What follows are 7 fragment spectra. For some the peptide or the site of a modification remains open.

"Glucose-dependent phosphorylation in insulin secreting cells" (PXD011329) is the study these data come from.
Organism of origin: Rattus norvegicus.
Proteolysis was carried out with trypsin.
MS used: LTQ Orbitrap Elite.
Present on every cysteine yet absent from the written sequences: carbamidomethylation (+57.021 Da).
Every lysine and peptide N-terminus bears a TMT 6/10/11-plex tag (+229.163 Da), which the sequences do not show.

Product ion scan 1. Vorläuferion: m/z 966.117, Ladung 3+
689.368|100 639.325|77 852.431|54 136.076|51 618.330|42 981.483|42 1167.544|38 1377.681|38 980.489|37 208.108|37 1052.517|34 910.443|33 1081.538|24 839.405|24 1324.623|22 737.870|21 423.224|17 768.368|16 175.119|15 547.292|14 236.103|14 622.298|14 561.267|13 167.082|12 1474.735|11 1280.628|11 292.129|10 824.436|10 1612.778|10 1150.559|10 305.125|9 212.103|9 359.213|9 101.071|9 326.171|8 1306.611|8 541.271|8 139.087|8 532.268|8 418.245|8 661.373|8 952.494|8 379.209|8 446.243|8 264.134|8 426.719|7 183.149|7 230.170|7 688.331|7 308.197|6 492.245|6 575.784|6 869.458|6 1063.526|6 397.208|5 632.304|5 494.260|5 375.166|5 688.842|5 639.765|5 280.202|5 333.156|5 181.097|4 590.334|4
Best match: ESTAAYQTSSS(ph)PPIDAAAAEPYGFR
Estimated confidence: tentative
Alternative assignments: ESTAAYQTS(ph)SSPPIDAAAAEPYGFR, speculative; ESTAAYQTSS(ph)SPPIDAAAAEPYGFR, speculative
The peaks do not settle the modification site.
Protein: Microtubule-associated protein 1B (Map1b, P15205)
Position in protein: 1802-1826
Neutral mass: 2895.329 Da
Fragment matches for the first candidate:
689.368|100 [b5] 639.325|77 [y5] 852.431|54 [b6] 136.076|51 [imm(Y)] 618.330|42 [b4] 981.483|42 [y9] 1167.544|38 [y11] 1377.681|38 [y13] 980.489|37 [b7] 208.108|37 [unassigned] 1052.517|34 [y10] 910.443|33 [y8] 1081.538|24 [b8] 839.405|24 [y7] 1324.623|22 [b11-H3PO4] 737.870|21 [y14++] 423.224|17 [internal PPID] 768.368|16 [y6] 175.119|15 [y1] 547.292|14 [b3] 236.103|14 [unassigned] 622.298|14 [y5-NH3] 561.267|13 [unassigned] 167.082|12 [unassigned] 1474.735|11 [y14] 1280.628|11 [y12] 292.129|10 [internal YQ] 824.436|10 [a6] 1612.778|10 [unassigned] 1150.559|10 [b9-H2O] 305.125|9 [unassigned] 212.103|9 [unassigned] 359.213|9 [b1] 101.071|9 [imm(Q)] 326.171|8 [internal PID] 1306.611|8 [unassigned] 541.271|8 [unassigned] 139.087|8 [unassigned] 532.268|8 [unassigned] 418.245|8 [unassigned] 661.373|8 [a5] 952.494|8 [a7] 379.209|8 [y3] 446.243|8 [b2] 264.134|8 [internal YQ-CO] 426.719|7 [unassigned] 183.149|7 [unassigned] 230.170|7 [whole tag] 688.331|7 [unassigned] 308.197|6 [internal PPI] 492.245|6 [unassigned] 575.784|6 [unassigned] 869.458|6 [unassigned] 1063.526|6 [b8-H2O] 397.208|5 [internal PIDA] 632.304|5 [y12-NH3++] 494.260|5 [internal PPIDA] 375.166|5 [unassigned] 688.842|5 [unassigned] 639.765|5 [unassigned] 280.202|5 [unassigned] 333.156|5 [unassigned] 181.097|4 [unassigned] 590.334|4 [a4]

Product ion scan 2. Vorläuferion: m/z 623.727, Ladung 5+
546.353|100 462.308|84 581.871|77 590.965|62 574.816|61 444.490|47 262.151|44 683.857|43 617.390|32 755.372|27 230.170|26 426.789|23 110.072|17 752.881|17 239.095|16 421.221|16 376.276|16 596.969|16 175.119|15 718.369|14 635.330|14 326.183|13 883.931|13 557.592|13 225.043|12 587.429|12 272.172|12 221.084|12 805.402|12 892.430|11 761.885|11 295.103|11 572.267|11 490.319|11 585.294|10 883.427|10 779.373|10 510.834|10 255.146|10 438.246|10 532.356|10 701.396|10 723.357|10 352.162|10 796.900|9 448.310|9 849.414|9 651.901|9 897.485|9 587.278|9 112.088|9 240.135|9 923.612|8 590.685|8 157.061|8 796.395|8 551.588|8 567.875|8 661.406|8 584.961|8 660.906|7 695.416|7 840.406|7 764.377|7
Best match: KPPAAPAAASSSSS(ph)PSERPAEQVTPR
Estimated confidence: good
Modifications: phosphorylation on S14
Molecular formula: C124[13C]8H219N36[15N]2O46P
Protein: Centromere protein U (Cenpu, Q4V8G7)
Position in protein: 153-178
Neutral mass: 3113.599 Da
Residues the ladder does not order: P2-A4, S11-S14, S16-R18, P19-T24
Fragment matches:
546.353|100 [b7++] 462.308|84 [b5++] 581.871|77 [b8++] 590.965|62 [unassigned] 574.816|61 [unassigned] 444.490|47 [unassigned] 262.151|44 [unassigned] 683.857|43 [y12++] 617.390|32 [b9++] 755.372|27 [unassigned] 230.170|26 [whole tag] 426.789|23 [b4++] 110.072|17 [unassigned] 752.881|17 [unassigned] 239.095|16 [unassigned] 421.221|16 [unassigned] 376.276|16 [unassigned] 596.969|16 [unassigned] 175.119|15 [y1] 718.369|14 [y13-H3PO4++] 635.330|14 [y11++] 326.183|13 [unassigned] 883.931|13 [unassigned] 557.592|13 [unassigned] 225.043|12 [unassigned] 587.429|12 [b1] 272.172|12 [y2] 221.084|12 [unassigned] 805.402|12 [y15-H3PO4++] 892.430|11 [y17-H3PO4++] 761.885|11 [y14-H3PO4++] 295.103|11 [unassigned] 572.267|11 [unassigned] 490.319|11 [unassigned] 585.294|10 [unassigned] 883.427|10 [unassigned] 779.373|10 [unassigned] 510.834|10 [b6++] 255.146|10 [y2-NH3] 438.246|10 [unassigned] 532.356|10 [unassigned] 701.396|10 [unassigned] 723.357|10 [unassigned] 352.162|10 [unassigned] 796.900|9 [unassigned] 448.310|9 [unassigned] 849.414|9 [unassigned] 651.901|9 [b10-H2O++] 897.485|9 [y8] 587.278|9 [unassigned] 112.088|9 [imm(R-NH3)] 240.135|9 [internal PAA] 923.612|8 [b5] 590.685|8 [unassigned] 157.061|8 [unassigned] 796.395|8 [unassigned] 551.588|8 [unassigned] 567.875|8 [unassigned] 661.406|8 [b10++ 13C] 584.961|8 [unassigned] 660.906|7 [b10++] 695.416|7 [b11-H2O++] 840.406|7 [unassigned] 764.377|7 [unassigned]

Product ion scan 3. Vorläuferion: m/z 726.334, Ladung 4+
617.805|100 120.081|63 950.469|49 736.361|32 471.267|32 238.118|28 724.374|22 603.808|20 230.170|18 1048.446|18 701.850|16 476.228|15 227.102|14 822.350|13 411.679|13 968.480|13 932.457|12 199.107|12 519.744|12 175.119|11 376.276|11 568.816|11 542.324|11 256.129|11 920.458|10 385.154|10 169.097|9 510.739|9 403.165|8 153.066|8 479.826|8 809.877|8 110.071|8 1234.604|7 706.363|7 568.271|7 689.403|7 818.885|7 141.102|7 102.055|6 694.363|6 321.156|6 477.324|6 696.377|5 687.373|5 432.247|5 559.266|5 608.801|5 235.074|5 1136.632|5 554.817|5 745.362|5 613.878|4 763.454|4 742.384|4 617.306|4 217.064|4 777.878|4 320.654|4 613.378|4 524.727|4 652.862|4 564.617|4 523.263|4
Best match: SRS(ph)PVDSPVPASM(ox)FAPEPSS(ph)PGAAR
Estimated confidence: fair
Alternative assignments: S(ph)RSPVDSPVPASM(ox)FAPEPSS(ph)PGAAR, speculative; SRS(ph)PVDSPVPASM(ox)FAPEPS(ph)SPGAAR, speculative
The peaks do not settle the modification site.
Protein: GTP-binding protein 1 (Gtpbp1, D2XV59)
Position in protein: 6-30
Neutral mass: 2901.307 Da
Fragment matches for the first candidate:
617.805|100 [b9++] 120.081|63 [imm(F)] 950.469|49 [y10-H3PO4] 736.361|32 [b12-H2O++] 471.267|32 [y5] 238.118|28 [internal PAS-H2O] 724.374|22 [y8-H3PO4] 603.808|20 [unassigned] 230.170|18 [whole tag] 1048.446|18 [y10] 701.850|16 [b11++] 476.228|15 [b6++] 227.102|14 [internal PE] 822.350|13 [y8] 411.679|13 [y8++] 968.480|13 [unassigned] 932.457|12 [unassigned] 199.107|12 [internal PE-CO] 519.744|12 [b7++] 175.119|11 [y1] 376.276|11 [unassigned] 568.816|11 [b9-H3PO4++] 542.324|11 [b3-H3PO4] 256.129|11 [internal PAS] 920.458|10 [unassigned] 385.154|10 [unassigned] 169.097|9 [internal PA] 510.739|9 [b7-H2O++] 403.165|8 [y8-NH3++] 153.066|8 [unassigned] 479.826|8 [unassigned] 809.877|8 [b13-H2O++] 110.071|8 [unassigned] 1234.604|7 [b9] 706.363|7 [unassigned] 568.271|7 [b8++] 689.403|7 [unassigned] 818.885|7 [b13++] 141.102|7 [internal PA-CO] 102.055|6 [imm(E)] 694.363|6 [unassigned] 321.156|6 [unassigned] 477.324|6 [unassigned] 696.377|5 [b12-H3PO4++] 687.373|5 [unassigned] 432.247|5 [unassigned] 559.266|5 [b8-H2O++] 608.801|5 [b9-H2O++] 235.074|5 [internal SM(ox)] 1136.632|5 [b9-H3PO4] 554.817|5 [unassigned] 745.362|5 [b12++] 613.878|4 [unassigned] 763.454|4 [unassigned] 742.384|4 [unassigned] 617.306|4 [unassigned] 217.064|4 [internal SM(ox)-H2O] 777.878|4 [unassigned] 320.654|4 [b3++] 613.378|4 [unassigned] 524.727|4 [y10++] 652.862|4 [b11-H3PO4++] 564.617|4 [unassigned] 523.263|4 [unassigned]

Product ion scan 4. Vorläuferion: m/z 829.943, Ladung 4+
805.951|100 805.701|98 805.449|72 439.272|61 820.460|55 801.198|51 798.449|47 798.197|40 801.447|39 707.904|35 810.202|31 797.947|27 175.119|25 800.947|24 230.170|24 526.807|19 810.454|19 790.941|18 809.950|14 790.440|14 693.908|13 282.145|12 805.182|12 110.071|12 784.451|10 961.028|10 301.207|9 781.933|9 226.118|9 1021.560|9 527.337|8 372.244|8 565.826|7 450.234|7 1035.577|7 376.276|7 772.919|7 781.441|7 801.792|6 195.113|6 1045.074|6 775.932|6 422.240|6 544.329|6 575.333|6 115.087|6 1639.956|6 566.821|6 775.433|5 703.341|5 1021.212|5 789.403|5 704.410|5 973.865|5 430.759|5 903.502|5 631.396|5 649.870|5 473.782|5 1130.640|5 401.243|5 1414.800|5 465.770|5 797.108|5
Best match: AATATRPPGPPPAPQPPSPAPSS(ph)PPRPALAR
Estimated confidence: good
Modifications: phosphorylation on S23
Molecular formula: C142[13C]4H236N42[15N]O43P
Neutral mass: 3315.743 Da
Residues the ladder does not order: T3-A4, T5-R6, P7-G9, P11-A13, P14-Q15, P16-S18, P19-A20, P21-S23, P24-A30
Fragment matches:
805.951|100 [precursor-H3PO4++++ 13C2] 805.701|98 [precursor-H3PO4++++ 13C] 805.449|72 [precursor-H3PO4++++] 439.272|61 [y8++] 820.460|55 [b15++] 801.198|51 [unassigned] 798.449|47 [unassigned] 798.197|40 [unassigned] 801.447|39 [unassigned] 707.904|35 [b13++] 810.202|31 [unassigned] 797.947|27 [unassigned] 175.119|25 [y1] 800.947|24 [unassigned] 230.170|24 [whole tag] 526.807|19 [b9++] 810.454|19 [unassigned] 790.941|18 [y16-H3PO4++ 13C] 809.950|14 [unassigned] 790.440|14 [y16-H3PO4++] 693.908|13 [unassigned] 282.145|12 [internal PPS] 805.182|12 [unassigned] 110.071|12 [unassigned] 784.451|10 [b6-NH3] 961.028|10 [b18++] 301.207|9 [b1] 781.933|9 [unassigned] 226.118|9 [unassigned] 1021.560|9 [unassigned] 527.337|8 [unassigned] 372.244|8 [b2] 565.826|7 [y11-H3PO4++] 450.234|7 [internal PPSPA] 1035.577|7 [b9-NH3] 376.276|7 [unassigned] 772.919|7 [unassigned] 781.441|7 [unassigned] 801.792|6 [unassigned] 195.113|6 [unassigned] 1045.074|6 [b20++] 775.932|6 [unassigned] 422.240|6 [unassigned] 544.329|6 [b4] 575.333|6 [b10++] 115.087|6 [unassigned] 1639.956|6 [unassigned] 566.821|6 [b10-NH3++] 775.433|5 [unassigned] 703.341|5 [unassigned] 1021.212|5 [unassigned] 789.403|5 [unassigned] 704.410|5 [unassigned] 973.865|5 [unassigned] 430.759|5 [y8-NH3++] 903.502|5 [unassigned] 631.396|5 [unassigned] 649.870|5 [y13-H3PO4++] 473.782|5 [y9-H3PO4++] 1130.640|5 [y11-H3PO4] 401.243|5 [b6++] 1414.800|5 [b13] 465.770|5 [unassigned] 797.108|5 [unassigned]

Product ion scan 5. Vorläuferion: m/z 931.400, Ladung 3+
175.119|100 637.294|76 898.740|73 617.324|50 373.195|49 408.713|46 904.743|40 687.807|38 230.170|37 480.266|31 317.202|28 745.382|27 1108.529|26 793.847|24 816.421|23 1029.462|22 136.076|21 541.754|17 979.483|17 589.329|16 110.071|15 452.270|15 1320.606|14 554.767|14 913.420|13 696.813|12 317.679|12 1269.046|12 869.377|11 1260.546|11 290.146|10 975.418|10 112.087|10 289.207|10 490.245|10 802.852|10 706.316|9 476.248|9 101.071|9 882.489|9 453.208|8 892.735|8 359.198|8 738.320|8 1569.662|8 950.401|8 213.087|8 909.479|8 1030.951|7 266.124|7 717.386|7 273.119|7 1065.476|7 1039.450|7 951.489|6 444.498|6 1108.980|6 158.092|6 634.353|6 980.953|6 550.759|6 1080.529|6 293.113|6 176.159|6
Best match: SYHQAYEPDYEGRYS(ph)PSYDR
Estimated confidence: firm
Modifications: phosphorylation on S15
Molecular formula: C118[13C]4H168N30[15N]O43P
Neutral mass: 2791.178 Da
Residues the ladder does not order: P8-D9, Y10-R13, Y14-S15, P16-S17
Fragment matches:
175.119|100 [y1] 637.294|76 [y5] 898.740|73 [precursor-H3PO4+++] 617.324|50 [b3] 373.195|49 [b4++] 408.713|46 [b5++] 904.743|40 [unassigned] 687.807|38 [y11-H3PO4++] 230.170|37 [whole tag] 480.266|31 [b2] 317.202|28 [b1] 745.382|27 [b4] 1108.529|26 [b7] 793.847|24 [y13-H3PO4++] 816.421|23 [b5] 1029.462|22 [b15-H3PO4++] 136.076|21 [imm(Y)] 541.754|17 [y9-H3PO4++] 979.483|17 [b6] 589.329|16 [a3] 110.071|15 [imm(H)] 452.270|15 [a2] 1320.606|14 [b9] 554.767|14 [b7++] 913.420|13 [b13++] 696.813|12 [unassigned] 317.679|12 [unassigned] 1269.046|12 [unassigned] 869.377|11 [y7-H3PO4] 1260.546|11 [b19-H3PO4++] 290.146|10 [y2] 975.418|10 [y16-H3PO4++] 112.087|10 [imm(R-NH3)] 289.207|10 [a1] 490.245|10 [b6++] 802.852|10 [unassigned] 706.316|9 [y6-H3PO4] 476.248|9 [unassigned] 101.071|9 [imm(Q)] 882.489|9 [unassigned] 453.208|8 [y3] 892.735|8 [unassigned] 359.198|8 [unassigned] 738.320|8 [unassigned] 1569.662|8 [unassigned] 950.401|8 [unassigned] 213.087|8 [internal PD] 909.479|8 [unassigned] 1030.951|7 [unassigned] 266.124|7 [internal HQ] 717.386|7 [a4] 273.119|7 [y2-NH3] 1065.476|7 [unassigned] 1039.450|7 [y17-H3PO4++] 951.489|6 [a6] 444.498|6 [unassigned] 1108.980|6 [unassigned] 158.092|6 [y1-NH3] 634.353|6 [unassigned] 980.953|6 [unassigned] 550.759|6 [unassigned] 1080.529|6 [a7] 293.113|6 [internal YE] 176.159|6 [unassigned]

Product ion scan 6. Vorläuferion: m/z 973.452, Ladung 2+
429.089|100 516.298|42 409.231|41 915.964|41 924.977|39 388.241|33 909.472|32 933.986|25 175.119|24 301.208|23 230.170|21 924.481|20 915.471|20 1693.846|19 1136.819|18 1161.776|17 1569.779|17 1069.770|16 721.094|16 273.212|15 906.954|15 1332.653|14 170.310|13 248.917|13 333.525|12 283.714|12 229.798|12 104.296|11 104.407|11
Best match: ASQPGPTAESQSS(ph)PHR
Estimated confidence: fair
Alternative assignments: ASQPGPTAES(ph)QSSPHR, speculative; ASQPGPTAESQS(ph)SPHR, speculative
The peaks do not settle the modification site.
Protein: Erythrocyte membrane protein band 4.1-like 2 (Epb41l2, A0A0G2K162)
Position in protein: 46-61
Neutral mass: 1944.889 Da
Fragment matches for the first candidate:
429.089|100 [unassigned] 516.298|42 [b3] 409.231|41 [y3] 915.964|41 [unassigned] 924.977|39 [unassigned] 388.241|33 [b2] 909.472|32 [unassigned] 933.986|25 [unassigned] 175.119|24 [y1] 301.208|23 [b1] 230.170|21 [whole tag] 924.481|20 [unassigned] 915.471|20 [unassigned] 1693.846|19 [unassigned] 1136.819|18 [unassigned] 1161.776|17 [unassigned] 1569.779|17 [unassigned] 1069.770|16 [unassigned] 721.094|16 [unassigned] 273.212|15 [a1] 906.954|15 [unassigned] 1332.653|14 [unassigned] 170.310|13 [unassigned] 248.917|13 [unassigned] 333.525|12 [unassigned] 283.714|12 [unassigned] 229.798|12 [unassigned] 104.296|11 [unassigned] 104.407|11 [unassigned]

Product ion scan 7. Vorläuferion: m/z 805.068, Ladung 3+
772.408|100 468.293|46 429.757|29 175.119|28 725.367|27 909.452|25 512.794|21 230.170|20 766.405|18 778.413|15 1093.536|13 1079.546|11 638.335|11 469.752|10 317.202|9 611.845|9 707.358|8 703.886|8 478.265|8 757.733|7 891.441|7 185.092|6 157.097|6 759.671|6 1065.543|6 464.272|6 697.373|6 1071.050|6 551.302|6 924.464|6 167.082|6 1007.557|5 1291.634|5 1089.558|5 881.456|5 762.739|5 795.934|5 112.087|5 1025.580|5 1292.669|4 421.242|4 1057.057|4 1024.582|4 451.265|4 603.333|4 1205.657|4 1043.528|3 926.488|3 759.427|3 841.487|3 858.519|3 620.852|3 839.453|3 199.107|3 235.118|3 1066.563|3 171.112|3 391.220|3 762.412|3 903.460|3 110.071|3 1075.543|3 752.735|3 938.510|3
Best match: SFSSSPSPSPTPS(ph)PHRPPVR
Estimated confidence: firm
Modifications: phosphorylation on S13
Molecular formula: C100[13C]4H163N29[15N]O34P
Neutral mass: 2412.182 Da
Residues the ladder does not order: P6-S7, P8-S9, P10-T11, P12-S13, P14-R16, P17-V19
Fragment matches:
772.408|100 [precursor-H3PO4+++] 468.293|46 [y4] 429.757|29 [y7++] 175.119|28 [y1] 725.367|27 [b5] 909.452|25 [b7] 512.794|21 [y9-H3PO4++] 230.170|20 [whole tag] 766.405|18 [unassigned] 778.413|15 [unassigned] 1093.536|13 [b9] 1079.546|11 [unassigned] 638.335|11 [b4] 469.752|10 [unassigned] 317.202|9 [b1] 611.845|9 [y11-H3PO4++] 707.358|8 [b5-H2O] 703.886|8 [y13-H3PO4++] 478.265|8 [unassigned] 757.733|7 [unassigned] 891.441|7 [b7-H2O] 185.092|6 [internal SP] 157.097|6 [internal SP-CO] 759.671|6 [unassigned] 1065.543|6 [a9] 464.272|6 [b2] 697.373|6 [a5] 1071.050|6 [b19-H3PO4++] 551.302|6 [b3] 924.464|6 [b16-H3PO4++] 167.082|6 [internal SP-H2O] 1007.557|5 [unassigned] 1291.634|5 [b11] 1089.558|5 [unassigned] 881.456|5 [a7] 762.739|5 [unassigned] 795.934|5 [y15-H3PO4++] 112.087|5 [imm(R-NH3)] 1025.580|5 [y9-H3PO4 13C] 1292.669|4 [unassigned] 421.242|4 [y7-NH3++] 1057.057|4 [unassigned] 1024.582|4 [y9-H3PO4] 451.265|4 [y4-NH3] 603.333|4 [unassigned] 1205.657|4 [unassigned] 1043.528|3 [unassigned] 926.488|3 [unassigned] 759.427|3 [unassigned] 841.487|3 [y7-NH3] 858.519|3 [unassigned] 620.852|3 [unassigned] 839.453|3 [unassigned] 199.107|3 [internal PT] 235.118|3 [internal PH] 1066.563|3 [unassigned] 171.112|3 [internal PT-CO] 391.220|3 [internal PHR] 762.412|3 [unassigned] 903.460|3 [unassigned] 110.071|3 [imm(H)] 1075.543|3 [unassigned] 752.735|3 [unassigned] 938.510|3 [unassigned]